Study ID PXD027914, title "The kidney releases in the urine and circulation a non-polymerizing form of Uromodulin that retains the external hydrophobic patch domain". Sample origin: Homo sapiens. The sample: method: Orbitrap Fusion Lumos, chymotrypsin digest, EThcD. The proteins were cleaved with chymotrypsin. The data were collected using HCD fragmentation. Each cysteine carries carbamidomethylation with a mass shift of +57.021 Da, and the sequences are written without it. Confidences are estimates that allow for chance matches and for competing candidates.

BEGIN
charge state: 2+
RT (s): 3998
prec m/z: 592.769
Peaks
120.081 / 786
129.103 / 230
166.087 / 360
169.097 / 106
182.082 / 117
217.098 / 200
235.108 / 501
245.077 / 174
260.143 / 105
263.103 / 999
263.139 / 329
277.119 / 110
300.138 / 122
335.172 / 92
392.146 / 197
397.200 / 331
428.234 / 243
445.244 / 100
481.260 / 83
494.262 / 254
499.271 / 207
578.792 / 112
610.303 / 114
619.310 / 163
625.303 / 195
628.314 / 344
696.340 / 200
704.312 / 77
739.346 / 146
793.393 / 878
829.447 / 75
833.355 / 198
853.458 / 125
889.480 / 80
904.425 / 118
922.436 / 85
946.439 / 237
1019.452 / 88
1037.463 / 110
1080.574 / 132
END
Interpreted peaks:
120.081 → imm. F
166.087 → y1
169.097 → internal PA
235.108 → a2
245.077 → internal DE
260.143 → internal MK
263.103 → b2
277.119 → y2-H2O
300.138 → internal PAM
392.146 → b3
397.200 → y7^2+
428.234 → internal PAMK
494.262 → y4
499.271 → internal PAMKA
625.303 → y5
628.314 → internal PAMKAE
696.340 → y6
793.393 → y7
904.425 → y8-H2O
922.436 → y8
1019.452 → b9
1037.463 → y9
Peptide matches:
1. FDEPAMKAEF: 99%
Modified residues: none; Theoretical neutral mass: 1183.5220 Da; Matched intensity: 71%; Bonds covered: 7 of 9; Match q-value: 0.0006; Peptide ends: one end was not made by the enzyme